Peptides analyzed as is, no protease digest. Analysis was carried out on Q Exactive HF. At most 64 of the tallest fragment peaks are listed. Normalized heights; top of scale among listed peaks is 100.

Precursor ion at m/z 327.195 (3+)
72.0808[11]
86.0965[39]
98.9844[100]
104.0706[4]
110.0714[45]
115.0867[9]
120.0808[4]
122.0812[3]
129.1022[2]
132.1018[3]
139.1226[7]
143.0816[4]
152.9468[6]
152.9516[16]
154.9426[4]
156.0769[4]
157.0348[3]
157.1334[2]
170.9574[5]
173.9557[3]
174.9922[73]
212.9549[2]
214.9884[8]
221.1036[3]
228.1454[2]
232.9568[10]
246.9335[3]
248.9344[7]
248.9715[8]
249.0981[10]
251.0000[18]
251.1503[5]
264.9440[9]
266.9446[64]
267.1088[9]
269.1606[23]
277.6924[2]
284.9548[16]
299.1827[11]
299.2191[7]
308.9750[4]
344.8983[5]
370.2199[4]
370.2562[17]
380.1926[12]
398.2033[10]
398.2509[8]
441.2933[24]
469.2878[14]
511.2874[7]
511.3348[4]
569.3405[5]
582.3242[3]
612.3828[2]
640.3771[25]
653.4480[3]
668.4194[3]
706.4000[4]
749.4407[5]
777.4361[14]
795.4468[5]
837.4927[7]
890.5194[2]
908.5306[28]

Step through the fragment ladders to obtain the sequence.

Neutral mass 978.563 Da (precursor m/z 327.195, 3+).

Series: y; read from: C-terminus; start: water plus a proton (19.018):
y1 132.1018: +113.0840 = L/I
y2 269.1606: +137.0588 = H
y3 398.2033: +129.0427 = E
y4 511.2874: +113.0841 = L/I
y5 582.3242: +71.0368 = A
y7 837.4927: +255.1685 = a gap that could be R + V
y8 908.5306: +71.0379 = A
MH+ minus the last y ion: 71.04 = A

From a start of one proton (1.007), the b ions read from the N-terminal end:
b2 143.0816: +142.0743 = possibly A + A
b3 299.1827: +156.1011 = R
b4 398.2509: +99.0682 = V
b5 469.2878: +71.0369 = A

The matched sequence, AARVAIEHL, has a theoretical mass of 978.561 Da. The mass differences alone cannot distinguish L from I.

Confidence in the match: 0.99
Fragment matches: imm V = 72.08 | imm L/I = 86.10 | imm H = 110.07 | a2+ = 115.09 | y1+ = 132.10 | b2+ = 143.08 | y2-H2O+ = 251.15 | y2+ = 269.16 | b3+ = 299.18 | a4+ = 370.26 | y3-H2O+ = 380.19 | y3+ = 398.20 | b4+ = 398.25 | a5+ = 441.29 | b5+ = 469.29 | y4+ = 511.29 | y5+ = 582.32 | y7+ = 837.49 | y8-H2O+ = 890.52 | y8+ = 908.53